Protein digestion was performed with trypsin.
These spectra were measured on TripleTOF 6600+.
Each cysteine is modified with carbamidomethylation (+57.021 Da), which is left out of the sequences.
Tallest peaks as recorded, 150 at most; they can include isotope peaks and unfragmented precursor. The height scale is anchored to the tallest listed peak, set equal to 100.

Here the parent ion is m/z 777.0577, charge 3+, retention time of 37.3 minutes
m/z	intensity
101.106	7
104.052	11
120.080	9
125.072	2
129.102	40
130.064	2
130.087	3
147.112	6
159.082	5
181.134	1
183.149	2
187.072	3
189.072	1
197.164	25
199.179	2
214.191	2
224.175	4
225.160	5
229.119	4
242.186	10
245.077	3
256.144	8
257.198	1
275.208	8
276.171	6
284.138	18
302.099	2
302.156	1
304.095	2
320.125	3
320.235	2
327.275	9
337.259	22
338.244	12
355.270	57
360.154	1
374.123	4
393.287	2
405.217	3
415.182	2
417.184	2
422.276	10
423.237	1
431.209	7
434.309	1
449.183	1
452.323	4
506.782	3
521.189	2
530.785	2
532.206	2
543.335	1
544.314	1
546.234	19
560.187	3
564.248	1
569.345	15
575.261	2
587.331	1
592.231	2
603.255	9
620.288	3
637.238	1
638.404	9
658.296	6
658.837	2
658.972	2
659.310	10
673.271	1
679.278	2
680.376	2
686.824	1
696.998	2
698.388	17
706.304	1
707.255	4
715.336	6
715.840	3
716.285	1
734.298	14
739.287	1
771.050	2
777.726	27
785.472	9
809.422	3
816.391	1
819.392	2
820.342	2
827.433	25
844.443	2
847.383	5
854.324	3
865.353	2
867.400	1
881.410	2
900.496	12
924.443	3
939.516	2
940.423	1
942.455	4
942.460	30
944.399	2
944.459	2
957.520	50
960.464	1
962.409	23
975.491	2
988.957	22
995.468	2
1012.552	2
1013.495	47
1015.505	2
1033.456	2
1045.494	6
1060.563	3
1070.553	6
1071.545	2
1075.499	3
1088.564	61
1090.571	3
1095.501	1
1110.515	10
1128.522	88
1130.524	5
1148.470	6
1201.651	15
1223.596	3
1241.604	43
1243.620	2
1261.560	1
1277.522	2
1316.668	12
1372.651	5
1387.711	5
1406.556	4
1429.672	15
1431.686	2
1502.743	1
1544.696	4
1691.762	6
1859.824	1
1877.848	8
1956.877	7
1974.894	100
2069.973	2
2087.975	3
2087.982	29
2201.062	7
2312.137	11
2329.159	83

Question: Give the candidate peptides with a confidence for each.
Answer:
1. KLLPWFDGMLDADEEFFKK | 99%

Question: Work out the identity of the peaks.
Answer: a1 101.106; imm M 104.052; imm F 120.080; y1-18 129.102; y1-17 130.087; y1 147.112; DA internal 187.072; a2 214.191; b2-18 224.175; b2-17 225.160; LD internal 229.119; b2 242.186; DE internal 245.077; PW-28 internal 256.144; y2-18 257.198; y2 275.208; FK internal 276.171; PW internal 284.138; DAD internal 302.099; GML internal 302.156; DGM internal 304.095; FDG internal 320.125; a3 327.275; b3-18 337.259; b3-17 338.244; b3 355.270; y6-18^2 405.217; LDAD internal 415.182; y3 422.276; FFK internal 423.237; PWF internal 431.209; b4-18 434.309; WFD internal 449.183; b4 452.323; DEEF internal 521.189; PWFD internal 546.234; y4 569.345; PWFDG internal 603.255; b5 638.404; b11^2 658.837; y16^3 658.972; y5-18 680.376; y11^2 686.824; y5 698.388; y12^2 715.336; y12^2 13C 715.840; PWFDGM internal 734.298; prec-18^3 771.050; b6 785.472; y6-18 809.422; b14^2 816.391; y6 827.433; b7 900.496; y7-18 924.443; b8-18 939.516; y7 942.455; b8 957.520; y8 1013.495; a9 1060.563; b9-18 1070.553; b9 1088.564; y9-18 1110.515; y9 1128.522; b10 1201.651; y10-18 1223.596; y10 1241.604; b11 1316.668; y11 1372.651; b12 1387.711; y12 1429.672; b13 1502.743; y13 1544.696; y14 1691.762; y15-18 1859.824; y15 1877.848; y16-18 1956.877; y16 1974.894; y17-18 2069.973; y17 2087.975; y18 2201.062; prec 2329.159